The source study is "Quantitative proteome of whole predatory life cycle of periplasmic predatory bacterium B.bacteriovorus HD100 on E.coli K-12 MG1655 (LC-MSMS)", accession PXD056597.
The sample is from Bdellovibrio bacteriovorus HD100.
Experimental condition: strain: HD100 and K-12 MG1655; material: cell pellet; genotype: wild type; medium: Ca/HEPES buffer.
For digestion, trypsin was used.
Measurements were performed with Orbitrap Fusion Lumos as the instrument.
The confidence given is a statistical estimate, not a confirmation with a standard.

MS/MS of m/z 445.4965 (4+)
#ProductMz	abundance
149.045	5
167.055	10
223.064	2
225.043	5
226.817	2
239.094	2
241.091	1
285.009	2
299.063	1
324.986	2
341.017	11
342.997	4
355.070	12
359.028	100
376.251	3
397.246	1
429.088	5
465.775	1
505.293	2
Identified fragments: b(1) at 376.251, y(4)^2 at 397.246, y(5)^2 at 465.775, b(2) at 505.293
What it could be:
* [+304.2071]-AETNEHDRAK[+304.2071] - 90%
Modifications: a TMTpro tag on the N-terminus and a TMTpro tag on K10
Chemical formula: C62[13C]14H125N19[15N]4O25
Calculated monoisotopic mass: 1777.9568 Da
Error: +0.0 ppm
Explained intensity: 4%
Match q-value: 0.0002
Residues the ladder does not order: T3-E5, D7-K10